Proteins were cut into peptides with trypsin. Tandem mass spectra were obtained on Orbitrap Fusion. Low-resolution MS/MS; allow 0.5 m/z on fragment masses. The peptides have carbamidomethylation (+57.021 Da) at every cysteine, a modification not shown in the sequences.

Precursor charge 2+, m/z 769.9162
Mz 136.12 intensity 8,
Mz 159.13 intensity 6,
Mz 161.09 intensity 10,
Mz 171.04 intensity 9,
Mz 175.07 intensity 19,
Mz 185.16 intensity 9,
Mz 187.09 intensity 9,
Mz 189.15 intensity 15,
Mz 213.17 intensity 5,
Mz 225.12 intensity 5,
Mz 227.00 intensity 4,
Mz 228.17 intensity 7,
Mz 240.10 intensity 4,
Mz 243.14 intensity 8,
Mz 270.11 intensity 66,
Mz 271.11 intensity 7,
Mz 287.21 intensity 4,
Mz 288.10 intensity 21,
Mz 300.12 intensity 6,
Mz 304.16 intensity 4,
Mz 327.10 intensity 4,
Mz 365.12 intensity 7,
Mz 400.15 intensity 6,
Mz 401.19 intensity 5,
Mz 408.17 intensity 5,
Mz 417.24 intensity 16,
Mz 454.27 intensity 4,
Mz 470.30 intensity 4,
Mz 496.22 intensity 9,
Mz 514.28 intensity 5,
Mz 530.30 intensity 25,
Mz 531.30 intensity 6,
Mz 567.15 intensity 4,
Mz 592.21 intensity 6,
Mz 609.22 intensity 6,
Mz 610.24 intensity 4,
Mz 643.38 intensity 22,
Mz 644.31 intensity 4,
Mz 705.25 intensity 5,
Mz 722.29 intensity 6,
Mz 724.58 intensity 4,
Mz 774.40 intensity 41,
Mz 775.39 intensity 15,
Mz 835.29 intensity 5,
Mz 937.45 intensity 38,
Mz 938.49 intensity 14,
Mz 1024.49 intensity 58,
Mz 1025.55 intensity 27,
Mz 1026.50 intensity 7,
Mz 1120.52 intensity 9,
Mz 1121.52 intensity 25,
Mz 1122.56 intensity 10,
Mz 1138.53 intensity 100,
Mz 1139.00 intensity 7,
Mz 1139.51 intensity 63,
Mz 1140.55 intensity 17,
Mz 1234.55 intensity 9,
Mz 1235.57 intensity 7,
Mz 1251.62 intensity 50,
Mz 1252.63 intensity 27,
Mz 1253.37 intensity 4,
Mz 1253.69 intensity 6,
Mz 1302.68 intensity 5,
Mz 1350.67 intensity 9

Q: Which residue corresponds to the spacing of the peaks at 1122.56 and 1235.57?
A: The gap comes to 113.01. The residue that fits is leucine or isoleucine (L/I), residue mass 113.08.

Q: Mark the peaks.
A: 175.07 y1; 304.16 y2; 417.24 y3; 530.30 y4; 643.38 y5; 774.40 y6; 937.45 y7; 1024.49 y8; 1138.53 y9; 1251.62 y10; 1350.67 y11; 189.15 b2; 288.10 b3; 401.19 b4; 1122.56 b10; 1235.57 b11; 287.21 y2-NH3; 400.15 y3-NH3; 1120.52 y9-H2O; 1121.52 y9-NH3; 1234.55 y10-NH3; 171.04 b2-H2O; 270.11 b3-H2O; 161.09 a2; 136.12 imm(Y); 531.30 y4 M+1; 644.31 y5 M+1; 775.39 y6 M+1; 938.49 y7 M+1; 1025.55 y8 M+1; 1252.63 y10 M+1

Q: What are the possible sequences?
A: TSVINSYMIILER (very strong, 99%)

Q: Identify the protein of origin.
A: Uncharacterized protein (Tery_2343, Q112L1), residues 239 to 251.